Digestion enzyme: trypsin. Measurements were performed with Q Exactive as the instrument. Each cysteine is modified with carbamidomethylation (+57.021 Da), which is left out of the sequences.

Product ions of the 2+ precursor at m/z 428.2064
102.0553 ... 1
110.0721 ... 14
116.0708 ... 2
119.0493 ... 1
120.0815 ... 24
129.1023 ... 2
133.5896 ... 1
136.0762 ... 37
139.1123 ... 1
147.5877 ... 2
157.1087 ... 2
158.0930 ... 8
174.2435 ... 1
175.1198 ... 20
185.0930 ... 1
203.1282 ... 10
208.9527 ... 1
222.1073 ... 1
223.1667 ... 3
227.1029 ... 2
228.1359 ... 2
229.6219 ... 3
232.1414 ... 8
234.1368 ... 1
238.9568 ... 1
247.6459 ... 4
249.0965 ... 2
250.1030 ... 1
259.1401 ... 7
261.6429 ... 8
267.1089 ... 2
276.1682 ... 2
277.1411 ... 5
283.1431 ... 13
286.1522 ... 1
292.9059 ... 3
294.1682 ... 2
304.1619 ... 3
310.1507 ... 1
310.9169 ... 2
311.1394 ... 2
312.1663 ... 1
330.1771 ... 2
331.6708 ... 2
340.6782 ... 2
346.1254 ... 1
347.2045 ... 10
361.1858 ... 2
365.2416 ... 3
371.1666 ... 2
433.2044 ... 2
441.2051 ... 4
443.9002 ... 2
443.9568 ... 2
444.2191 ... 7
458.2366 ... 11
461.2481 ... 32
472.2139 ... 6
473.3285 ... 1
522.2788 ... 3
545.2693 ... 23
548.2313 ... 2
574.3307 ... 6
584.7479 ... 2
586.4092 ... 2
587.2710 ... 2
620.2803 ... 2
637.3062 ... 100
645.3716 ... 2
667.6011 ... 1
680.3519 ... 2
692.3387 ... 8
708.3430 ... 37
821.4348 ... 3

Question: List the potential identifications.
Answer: YFSPEGR (confidence 99%)

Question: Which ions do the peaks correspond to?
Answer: y1+ = 175.12, y2+ = 232.14, y3+ = 361.19, y4+ = 458.24, y4++ = 229.62, y5+ = 545.27, y6+ = 692.34, b2+ = 311.14, y1-H2O+ = 157.11, y1-NH3+ = 158.09, y4-NH3+ = 441.21, a2+ = 283.14, imm(E) = 102.06, imm(F) = 120.08, imm(Y) = 136.08
Probably mixed in: HRVEDALNATR, charge 3, m/z 427.90; its peaks: y2+ = 276.17, b2+ = 294.17, y3+ = 347.20, y4+ = 461.25, b4+ = 522.28, y5+ = 574.33, b5+ = 637.31, y6+ = 645.37, b6+ = 708.34, b7+ = 821.43